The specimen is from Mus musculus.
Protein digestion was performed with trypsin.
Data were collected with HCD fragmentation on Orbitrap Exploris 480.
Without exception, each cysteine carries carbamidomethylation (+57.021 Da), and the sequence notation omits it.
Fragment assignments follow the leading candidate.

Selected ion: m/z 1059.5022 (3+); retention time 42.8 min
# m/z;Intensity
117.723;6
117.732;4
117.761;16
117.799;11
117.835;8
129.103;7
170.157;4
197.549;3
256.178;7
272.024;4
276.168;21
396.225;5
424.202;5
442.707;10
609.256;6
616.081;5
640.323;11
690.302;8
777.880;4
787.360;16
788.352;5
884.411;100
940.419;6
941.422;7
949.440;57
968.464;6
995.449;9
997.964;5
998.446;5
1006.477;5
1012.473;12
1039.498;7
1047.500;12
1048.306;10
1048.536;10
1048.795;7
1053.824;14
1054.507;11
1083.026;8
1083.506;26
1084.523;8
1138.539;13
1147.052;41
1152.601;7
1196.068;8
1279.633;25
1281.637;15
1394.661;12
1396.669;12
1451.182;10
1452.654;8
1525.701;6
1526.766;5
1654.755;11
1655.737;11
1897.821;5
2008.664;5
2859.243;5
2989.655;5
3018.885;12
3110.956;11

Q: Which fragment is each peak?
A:
ion	m/z
y2	276.168
y6	690.302
y7	787.360
y8	884.411
y8²⁺	442.707
y9	1012.473
y10	1083.506
y12	1279.633
y12²⁺	640.323
y13	1394.661
b2	256.178
b8	968.464
b9	1039.498
b10	1152.601
b11	1281.637
b12	1396.669
b13	1525.701
b14	1654.755
b16²⁺	949.440
b17²⁺	997.964
b18²⁺	1047.500
b19²⁺	1083.026
b20²⁺	1147.052
b26²⁺	1451.182
y9-NH3	995.449
y26-NH3²⁺	1452.654
b16-H2O²⁺	940.419
b20-NH3²⁺	1138.539
precursor-NH3³⁺	1053.824
PVAQ internal	396.225
PPPSDD internal	609.256

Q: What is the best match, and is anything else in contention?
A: RVPEVEEEALEDEEKDPVAQPPPSDDTR
Confidence in the match: 99%

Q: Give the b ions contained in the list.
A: b2, b8, b9, b10, b11, b12, b13, b14, b16, b17, b18, b19, b20 and b26.

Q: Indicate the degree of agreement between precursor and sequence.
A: Compared with the calculated m/z (1059.5004), the error amounts to +1.7 ppm.

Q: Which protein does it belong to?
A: U4/U6.U5 tri-snRNP-associated protein 1 (Sart1, Q9Z315), residues 446 to 473.

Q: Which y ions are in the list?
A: y2, y6, y7, y8, y9, y10, y12 and y13.